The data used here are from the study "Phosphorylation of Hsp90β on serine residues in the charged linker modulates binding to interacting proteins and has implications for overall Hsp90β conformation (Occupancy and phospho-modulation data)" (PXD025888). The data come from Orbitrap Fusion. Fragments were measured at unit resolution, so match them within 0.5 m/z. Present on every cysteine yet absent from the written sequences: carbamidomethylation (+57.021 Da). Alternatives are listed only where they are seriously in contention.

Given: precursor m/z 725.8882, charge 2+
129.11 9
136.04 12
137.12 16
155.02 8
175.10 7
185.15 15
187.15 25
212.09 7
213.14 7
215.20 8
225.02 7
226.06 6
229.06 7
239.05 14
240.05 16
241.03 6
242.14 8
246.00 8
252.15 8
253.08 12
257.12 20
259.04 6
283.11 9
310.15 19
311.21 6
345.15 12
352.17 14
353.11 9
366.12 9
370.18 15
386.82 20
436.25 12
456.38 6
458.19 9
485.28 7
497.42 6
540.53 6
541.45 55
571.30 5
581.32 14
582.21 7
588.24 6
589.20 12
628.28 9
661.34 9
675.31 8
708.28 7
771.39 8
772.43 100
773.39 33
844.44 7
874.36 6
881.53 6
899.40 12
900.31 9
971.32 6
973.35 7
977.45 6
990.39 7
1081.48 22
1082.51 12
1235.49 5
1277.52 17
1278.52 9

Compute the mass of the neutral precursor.
First m/z − 1.00728, then × 2: 1449.762 Da.

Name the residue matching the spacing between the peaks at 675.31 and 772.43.
Peak-to-peak difference 97.12; matches proline (P), residue mass 97.05.

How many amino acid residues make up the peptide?
Its length is 14 residues.

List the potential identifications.
1) QQLPPDPPAAPPGR(+10), firm

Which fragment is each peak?
185.15 y1, 225.02 y2-17, 229.06 a2, 239.05 b2-18, 240.05 b2-17, 242.14 y2, 257.12 b2, 352.17 b3-18, 370.18 b3, 386.82 y8^2+, 436.25 y4, 541.45 y11^2+, 661.34 b6-18, 675.31 y7, 772.43 y8, 773.39 y8 13C, 1081.48 y11, 1082.51 y11 13C

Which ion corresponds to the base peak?
m/z 772.43: y8, the last 8 residues (PPAAPPGR), charge 1+.

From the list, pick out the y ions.
y1, y2, y4, y7, y8 and y11.

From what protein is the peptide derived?
AT-rich interactive domain-containing protein 3A (ARID3A, Q99856), residues 25 to 38.

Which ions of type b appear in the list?
b2 and b3.